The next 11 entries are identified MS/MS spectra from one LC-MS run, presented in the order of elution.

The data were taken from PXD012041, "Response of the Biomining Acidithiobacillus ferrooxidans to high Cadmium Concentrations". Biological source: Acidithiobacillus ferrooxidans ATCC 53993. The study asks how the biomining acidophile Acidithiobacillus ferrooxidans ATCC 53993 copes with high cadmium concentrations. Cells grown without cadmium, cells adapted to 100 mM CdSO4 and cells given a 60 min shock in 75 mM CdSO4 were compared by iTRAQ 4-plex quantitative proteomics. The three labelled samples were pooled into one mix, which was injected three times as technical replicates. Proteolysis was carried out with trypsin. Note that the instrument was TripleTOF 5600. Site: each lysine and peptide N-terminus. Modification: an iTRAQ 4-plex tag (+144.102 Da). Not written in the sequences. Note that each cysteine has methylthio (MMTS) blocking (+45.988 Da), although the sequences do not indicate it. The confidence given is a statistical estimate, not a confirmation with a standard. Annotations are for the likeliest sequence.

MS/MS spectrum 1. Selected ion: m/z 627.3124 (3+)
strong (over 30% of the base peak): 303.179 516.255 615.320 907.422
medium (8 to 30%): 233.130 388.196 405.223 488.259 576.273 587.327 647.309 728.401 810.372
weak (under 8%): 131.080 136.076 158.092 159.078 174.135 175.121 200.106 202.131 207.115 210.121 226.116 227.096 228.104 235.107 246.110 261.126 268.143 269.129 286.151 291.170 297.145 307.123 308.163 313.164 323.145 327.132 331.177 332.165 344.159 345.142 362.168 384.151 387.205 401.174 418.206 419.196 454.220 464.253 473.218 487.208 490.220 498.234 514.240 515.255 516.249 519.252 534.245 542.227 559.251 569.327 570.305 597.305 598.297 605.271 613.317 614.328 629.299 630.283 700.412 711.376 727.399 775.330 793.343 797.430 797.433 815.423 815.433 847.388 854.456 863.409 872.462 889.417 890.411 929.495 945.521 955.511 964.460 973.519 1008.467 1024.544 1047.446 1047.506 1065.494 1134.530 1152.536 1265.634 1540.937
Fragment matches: y1 = 175.121, y2 = 303.179, y3 = 418.206, y4 = 519.252, y5 = 576.273, y6 = 647.309, y7 = 810.372, y8 = 907.422, y8++ = 454.220, y9 = 1008.467, y10 = 1065.494, y11 = 1152.536, y12 = 1265.634, b1 = 202.131, b2 = 331.177, b3 = 388.196, b4 = 516.255, b5 = 615.320, b6 = 728.401, b7 = 815.433, b8 = 872.462, b9 = 973.519, y1-NH3 = 158.092, y2-NH3 = 286.151, y3-NH3 = 401.174, y5-NH3 = 559.251, y6-H2O = 629.299, y6-NH3 = 630.283, y7-NH3 = 793.343, y8-H2O = 889.417, y8-NH3 = 890.411, y11-H2O = 1134.530, b2-H2O = 313.164, b4-H2O = 498.234, b5-H2O = 597.305, b5-NH3 = 598.297, b6-NH3 = 711.376, b7-H2O = 797.430, b8-H2O = 854.456, b9-H2O = 955.511, a1 = 174.135, a4 = 488.259, a5 = 587.327, a6 = 700.412, int. GT-CO = 131.080, int. GT = 159.078, int. YA-CO = 207.115, int. PY-CO = 233.130, int. YA = 235.107, int. SGT = 246.110, int. PY = 261.126, int. TDQ-H2O = 327.132, int. TDQ = 345.142, int. GTPY = 419.196, Imm-Y = 136.076
Likeliest peptide: GEGQVLSGTPYAGTDQR 99%

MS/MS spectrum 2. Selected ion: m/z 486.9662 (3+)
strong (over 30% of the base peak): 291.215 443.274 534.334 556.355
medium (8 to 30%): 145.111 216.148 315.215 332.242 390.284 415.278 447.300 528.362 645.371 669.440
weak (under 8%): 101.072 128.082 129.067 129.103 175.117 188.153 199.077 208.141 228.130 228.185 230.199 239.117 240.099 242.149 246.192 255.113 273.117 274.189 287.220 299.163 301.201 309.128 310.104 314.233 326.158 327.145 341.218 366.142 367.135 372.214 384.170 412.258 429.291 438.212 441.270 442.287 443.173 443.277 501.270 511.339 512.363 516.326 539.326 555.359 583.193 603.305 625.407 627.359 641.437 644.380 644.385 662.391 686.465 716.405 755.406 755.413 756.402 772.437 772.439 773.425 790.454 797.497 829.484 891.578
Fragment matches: y1 = 291.215, y2 = 390.284, y3 = 447.300, y4 = 534.334, y5 = 662.391, y6 = 790.454, b1 = 216.148, b2 = 315.215, b3 = 443.274, b4 = 556.355, b5 = 669.440, b6 = 797.497, y1-NH3 = 274.189, y3-H2O = 429.291, y4-H2O = 516.326, y5-H2O = 644.385, y5-NH3 = 645.371, y6-H2O = 772.439, y6-NH3 = 773.425, b4-NH3 = 539.326, a1 = 188.153, a2 = 287.220, a3 = 415.278, a4 = 528.362, int. QL = 242.149, int. QSG = 273.117, int. VQL = 341.218, Imm-Q = 101.072, cleaved tag = 145.111
Likeliest peptide: AVQLLQQSGVK 99%
Protein: Glutaredoxin (grxD, A0A2W1KNS4)

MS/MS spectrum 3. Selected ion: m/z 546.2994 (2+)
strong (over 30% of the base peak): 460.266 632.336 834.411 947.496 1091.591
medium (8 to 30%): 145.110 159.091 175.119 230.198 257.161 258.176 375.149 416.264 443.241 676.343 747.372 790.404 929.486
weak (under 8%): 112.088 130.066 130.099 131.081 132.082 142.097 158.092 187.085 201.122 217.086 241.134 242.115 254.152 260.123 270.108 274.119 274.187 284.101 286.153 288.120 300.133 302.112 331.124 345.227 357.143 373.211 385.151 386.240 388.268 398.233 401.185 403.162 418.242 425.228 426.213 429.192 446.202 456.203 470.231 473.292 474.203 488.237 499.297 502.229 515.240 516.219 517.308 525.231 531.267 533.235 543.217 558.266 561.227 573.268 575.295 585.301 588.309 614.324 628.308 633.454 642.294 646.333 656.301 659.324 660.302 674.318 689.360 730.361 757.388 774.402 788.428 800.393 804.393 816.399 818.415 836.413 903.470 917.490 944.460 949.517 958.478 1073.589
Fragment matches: y1 = 175.119, y2 = 274.187, y3 = 460.266, y4 = 575.295, y5 = 676.343, y6 = 747.372, y7 = 834.411, b2 = 345.227, b3 = 416.264, b4 = 517.308, b5 = 632.336, b6 = 818.415, b7 = 917.490, y1-NH3 = 158.092, y2-NH3 = 257.161, y3-NH3 = 443.241, y4-NH3 = 558.266, y5-NH3 = 659.324, y6-NH3 = 730.361, y7-H2O = 816.399, b4-H2O = 499.297, b5-H2O = 614.324, b6-H2O = 800.393, a1 = 230.198, a3 = 388.268, parent = 1091.591, int. SAT-H2O = 242.115, int. SAT = 260.123, int. ATD-H2O = 270.108, int. DW-CO = 274.119, int. WV = 286.153, int. ATD = 288.120, int. DW = 302.112, int. SATD = 375.149, int. TDW-H2O = 385.151, int. DWV = 401.185, int. TDW = 403.162, int. TDWV = 502.229, Imm-R-NH3 = 112.088, Imm-W = 159.091, cleaved tag = 145.110
Likeliest peptide: ISATDWVR 99%

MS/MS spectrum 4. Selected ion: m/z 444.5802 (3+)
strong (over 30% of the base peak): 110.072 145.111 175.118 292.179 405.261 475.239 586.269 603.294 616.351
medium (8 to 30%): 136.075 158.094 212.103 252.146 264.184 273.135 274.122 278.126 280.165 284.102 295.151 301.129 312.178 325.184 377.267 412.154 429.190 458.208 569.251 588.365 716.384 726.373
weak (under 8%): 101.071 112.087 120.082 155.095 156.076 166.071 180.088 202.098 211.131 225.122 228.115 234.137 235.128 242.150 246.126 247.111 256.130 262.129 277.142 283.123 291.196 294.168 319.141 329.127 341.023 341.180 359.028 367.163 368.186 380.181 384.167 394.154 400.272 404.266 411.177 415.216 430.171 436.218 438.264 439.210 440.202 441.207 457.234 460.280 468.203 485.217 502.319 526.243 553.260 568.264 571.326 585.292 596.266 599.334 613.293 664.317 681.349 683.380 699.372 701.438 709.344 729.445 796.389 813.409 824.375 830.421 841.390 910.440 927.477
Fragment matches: y1 = 175.118, y2 = 312.178, y3 = 475.239, y4 = 603.294, y5 = 716.384, y6 = 830.421, y7 = 927.477, b1 = 292.179, b2 = 405.261, b3 = 502.319, b4 = 616.351, b5 = 729.445, y1-NH3 = 158.094, y2-H2O = 294.168, y2-NH3 = 295.151, y3-NH3 = 458.208, y4-H2O = 585.292, y4-NH3 = 586.269, y6-NH3 = 813.409, y7-NH3 = 910.440, b4-NH3 = 599.334, a1 = 264.184, a2 = 377.267, a4 = 588.365, int. PN = 212.103, int. LQ = 242.150, int. YH-CO = 273.135, int. YH = 301.129, int. LPN = 325.184, int. QYH = 429.190, Imm-Q = 101.071, Imm-H = 110.072, Imm-R-NH3 = 112.087, Imm-F = 120.082, Imm-Y = 136.075, cleaved tag = 145.111
Likeliest peptide: FLPNLQYHR 99%
Protein: Large ribosomal subunit protein bL28 (rpmB, B5ENA7)

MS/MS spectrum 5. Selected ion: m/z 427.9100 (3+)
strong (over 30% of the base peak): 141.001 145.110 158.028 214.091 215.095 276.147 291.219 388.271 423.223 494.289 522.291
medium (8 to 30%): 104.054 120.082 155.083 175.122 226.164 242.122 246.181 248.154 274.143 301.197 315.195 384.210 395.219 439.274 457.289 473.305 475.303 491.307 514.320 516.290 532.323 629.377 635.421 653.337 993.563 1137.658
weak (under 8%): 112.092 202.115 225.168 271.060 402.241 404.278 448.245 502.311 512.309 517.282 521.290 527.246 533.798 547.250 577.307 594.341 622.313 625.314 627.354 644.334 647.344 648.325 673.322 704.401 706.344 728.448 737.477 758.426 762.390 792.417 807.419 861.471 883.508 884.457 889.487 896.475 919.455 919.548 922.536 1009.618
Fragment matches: y1 = 291.219, y2 = 388.271, y3 = 475.303, y4 = 532.323, y5 = 629.377, y5++ = 315.195, b1 = 276.147, b2 = 423.223, b3 = 522.291, b4 = 653.337, b6 = 807.419, y3-H2O = 457.289, y4-H2O = 514.320, a1 = 248.154, a2 = 395.219, a3 = 494.289, int. PG = 155.083, Imm-M = 104.054, Imm-F = 120.082, cleaved tag = 145.110
Likeliest peptide: MFVMPGSPK 99%

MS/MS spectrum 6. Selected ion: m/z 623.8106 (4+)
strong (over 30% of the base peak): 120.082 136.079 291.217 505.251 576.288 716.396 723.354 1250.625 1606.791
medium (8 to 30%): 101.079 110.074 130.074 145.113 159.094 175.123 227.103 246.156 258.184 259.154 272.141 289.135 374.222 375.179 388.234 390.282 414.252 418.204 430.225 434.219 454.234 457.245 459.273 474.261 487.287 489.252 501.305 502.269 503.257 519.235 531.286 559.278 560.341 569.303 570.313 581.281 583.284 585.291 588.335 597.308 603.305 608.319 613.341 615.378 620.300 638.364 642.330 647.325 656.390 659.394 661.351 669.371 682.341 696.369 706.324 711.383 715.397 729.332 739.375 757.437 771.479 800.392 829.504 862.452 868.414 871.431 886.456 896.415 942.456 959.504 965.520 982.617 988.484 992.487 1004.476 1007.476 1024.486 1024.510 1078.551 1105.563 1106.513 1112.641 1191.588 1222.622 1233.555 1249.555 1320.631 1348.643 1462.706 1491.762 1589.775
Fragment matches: y3 = 434.219, y4 = 505.251, y5 = 576.288, y6 = 723.354, b1 = 259.154, b4 = 603.305, b6 = 868.414, b7 = 1024.510, b9 = 1250.625, b10++ = 682.341, b12 = 1606.791, y2-NH3 = 289.135, y6-NH3 = 706.324, b4-H2O = 585.291, b7-NH3 = 1007.476, b12-NH3 = 1589.775, a3 = 474.261, int. FAAQ = 418.204, Imm-H = 110.074, Imm-F = 120.082, Imm-W = 159.094
Likeliest peptide: NGWTHQRPEIENYFAAQMR 99%

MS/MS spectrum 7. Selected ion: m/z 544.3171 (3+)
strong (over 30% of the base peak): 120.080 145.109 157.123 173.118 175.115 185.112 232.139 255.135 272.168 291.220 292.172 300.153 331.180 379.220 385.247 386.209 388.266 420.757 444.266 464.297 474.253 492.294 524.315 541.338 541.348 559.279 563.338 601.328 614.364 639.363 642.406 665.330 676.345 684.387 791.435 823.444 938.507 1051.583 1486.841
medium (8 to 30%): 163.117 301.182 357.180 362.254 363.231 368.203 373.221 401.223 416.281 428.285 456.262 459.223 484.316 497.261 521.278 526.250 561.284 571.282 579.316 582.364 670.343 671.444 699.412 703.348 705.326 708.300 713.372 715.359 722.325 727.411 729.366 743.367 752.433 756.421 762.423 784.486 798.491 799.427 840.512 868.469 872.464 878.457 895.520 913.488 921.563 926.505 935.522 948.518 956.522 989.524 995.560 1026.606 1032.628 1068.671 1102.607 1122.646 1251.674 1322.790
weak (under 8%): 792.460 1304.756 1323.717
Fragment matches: y2 = 272.168, y4 = 541.348, y7 = 840.512, y7++ = 420.757, b1 = 292.172, b3 = 492.294, b4 = 563.338, b6 = 791.435, y5-NH3 = 639.363, y6-NH3 = 752.433, y8-NH3 = 938.507, y9-NH3 = 1051.583, y10-NH3 = 1122.646, a3 = 464.297, int. AID = 300.153, Imm-F = 120.080, cleaved tag = 145.109
Likeliest peptide: FSLAIDAIDRIPR 99%

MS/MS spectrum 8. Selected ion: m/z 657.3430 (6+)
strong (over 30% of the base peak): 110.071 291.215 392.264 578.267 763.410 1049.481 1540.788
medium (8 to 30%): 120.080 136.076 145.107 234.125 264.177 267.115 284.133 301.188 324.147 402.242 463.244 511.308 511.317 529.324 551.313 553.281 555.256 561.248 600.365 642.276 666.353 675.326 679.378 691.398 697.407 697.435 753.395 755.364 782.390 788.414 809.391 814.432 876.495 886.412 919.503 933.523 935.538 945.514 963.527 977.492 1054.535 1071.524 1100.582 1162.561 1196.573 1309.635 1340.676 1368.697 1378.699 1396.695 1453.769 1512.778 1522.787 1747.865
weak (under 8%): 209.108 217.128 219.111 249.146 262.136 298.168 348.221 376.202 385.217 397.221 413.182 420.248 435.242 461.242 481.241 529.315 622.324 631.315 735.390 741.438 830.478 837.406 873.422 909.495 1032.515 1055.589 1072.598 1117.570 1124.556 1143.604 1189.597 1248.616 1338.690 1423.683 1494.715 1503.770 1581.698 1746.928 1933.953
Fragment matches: y1 = 291.215, y2 = 392.264, y3 = 529.324, y4 = 600.365, y5 = 697.407, y7 = 909.495, y11 = 1338.690, b3 = 463.244, b4 = 578.267, b5 = 675.326, b6 = 788.414, b11 = 1340.676, b12 = 1453.769, b13 = 1540.788, b17 = 1933.953, y3-H2O = 511.308, b4-NH3 = 561.248, b13-H2O = 1522.787, b18-NH3++ = 1032.515, a3 = 435.242, Imm-H = 110.071, Imm-F = 120.080, Imm-Y = 136.076
Likeliest peptide: FGNDPISPRPDLSHAANFLYMLSGREPDPAHTK 90%
Protein: Citrate synthase (DN052_11570, A0A2W1K2P2)

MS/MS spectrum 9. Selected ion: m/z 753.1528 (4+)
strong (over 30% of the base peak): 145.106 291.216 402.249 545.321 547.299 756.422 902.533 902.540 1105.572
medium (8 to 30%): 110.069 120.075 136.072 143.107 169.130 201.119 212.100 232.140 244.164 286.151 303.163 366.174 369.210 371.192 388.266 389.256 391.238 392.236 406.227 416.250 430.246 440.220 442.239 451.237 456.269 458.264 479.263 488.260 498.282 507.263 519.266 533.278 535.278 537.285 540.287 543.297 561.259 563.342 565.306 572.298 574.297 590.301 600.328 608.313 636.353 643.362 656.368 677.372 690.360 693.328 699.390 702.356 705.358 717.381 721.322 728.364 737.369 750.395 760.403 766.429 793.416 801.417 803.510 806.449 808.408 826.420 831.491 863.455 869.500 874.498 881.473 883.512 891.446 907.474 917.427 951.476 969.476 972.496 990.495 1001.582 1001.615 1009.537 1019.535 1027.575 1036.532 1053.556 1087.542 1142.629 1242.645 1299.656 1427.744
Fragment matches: y2 = 232.140, y5 = 519.266, y6 = 590.301, y7 = 737.369, y8 = 808.408, y9 = 907.474, y11 = 1105.572, y12 = 1242.645, y13 = 1299.656, b4 = 545.321, b6 = 699.390, b7 = 756.422, b8 = 869.500, b10 = 1027.575, y10-H2O = 990.495, y11-H2O = 1087.542, y14-H2O++ = 705.358, int. PGPGGL = 479.263, Imm-H = 110.069
Likeliest peptide: VFPGPGGLTGIEVTLQGHPTVAFATADGR 90%
Protein: Thiol:disulfide interchange protein DsbG (DN052_00115, A0A2W1KQH2)

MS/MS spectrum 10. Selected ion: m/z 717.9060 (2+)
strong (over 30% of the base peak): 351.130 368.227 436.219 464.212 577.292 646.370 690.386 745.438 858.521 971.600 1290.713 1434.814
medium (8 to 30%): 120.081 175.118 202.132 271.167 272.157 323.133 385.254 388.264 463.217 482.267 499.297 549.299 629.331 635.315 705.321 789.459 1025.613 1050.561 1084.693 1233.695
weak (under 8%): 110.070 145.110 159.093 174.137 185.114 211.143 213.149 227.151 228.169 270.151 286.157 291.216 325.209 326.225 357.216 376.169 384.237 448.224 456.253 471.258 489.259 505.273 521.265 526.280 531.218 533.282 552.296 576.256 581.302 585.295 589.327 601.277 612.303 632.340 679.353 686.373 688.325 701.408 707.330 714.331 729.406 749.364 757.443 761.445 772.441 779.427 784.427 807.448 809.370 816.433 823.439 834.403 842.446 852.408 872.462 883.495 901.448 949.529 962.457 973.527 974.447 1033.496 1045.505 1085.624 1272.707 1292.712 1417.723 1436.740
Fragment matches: y1 = 175.118, y3 = 385.254, y4 = 499.297, y5 = 646.370, y6 = 745.438, y7 = 858.521, y8 = 971.600, y9 = 1084.693, y10 = 1233.695, b1 = 202.132, b2 = 351.130, b3 = 464.212, b4 = 577.292, b5 = 690.386, b6 = 789.459, b8 = 1050.561, y3-NH3 = 368.227, y4-NH3 = 482.267, y5-NH3 = 629.331, a1 = 174.137, a2 = 323.133, a3 = 436.219, a4 = 549.299, parent = 1434.814, int. PL = 211.143, int. CLIL = 489.259, Imm-F = 120.081, cleaved tag = 145.110
Likeliest peptide: GCLILVFNPLR 99%
Protein: CbbBc protein (DN052_07920, A0A2W1K411)

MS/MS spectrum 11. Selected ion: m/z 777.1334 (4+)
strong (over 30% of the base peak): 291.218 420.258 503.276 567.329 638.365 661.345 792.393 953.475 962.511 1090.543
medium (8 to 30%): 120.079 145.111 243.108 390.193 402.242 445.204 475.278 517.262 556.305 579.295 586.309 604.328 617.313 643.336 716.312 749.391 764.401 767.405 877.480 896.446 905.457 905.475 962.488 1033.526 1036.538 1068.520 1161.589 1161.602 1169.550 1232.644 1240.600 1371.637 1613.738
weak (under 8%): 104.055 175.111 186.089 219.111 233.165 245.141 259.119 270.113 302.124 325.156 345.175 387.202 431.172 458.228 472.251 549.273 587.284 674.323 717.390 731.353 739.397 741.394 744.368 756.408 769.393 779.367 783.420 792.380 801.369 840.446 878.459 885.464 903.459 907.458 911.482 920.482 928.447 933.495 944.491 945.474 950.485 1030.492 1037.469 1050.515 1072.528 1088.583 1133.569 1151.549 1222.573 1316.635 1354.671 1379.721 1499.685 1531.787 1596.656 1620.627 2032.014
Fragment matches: y1 = 291.218, y2 = 420.258, y3 = 567.329, y4 = 638.365, y5 = 767.405, y6 = 896.446, y7 = 953.475, y9 = 1169.550, y10 = 1240.600, y2-H2O = 402.242, y5-H2O = 749.391, y9-H2O = 1151.549, y10-H2O = 1222.573, int. GAG = 186.089, int. GGQ = 243.108, Imm-M = 104.055, Imm-F = 120.079, cleaved tag = 145.111
Likeliest peptide: M(+15.99)GGLTGM(+15.99)LGAGAAFLGGQVATDGEEAFEK 90%
Protein: Uncharacterized protein (DN052_13760, A0A2W1KD03)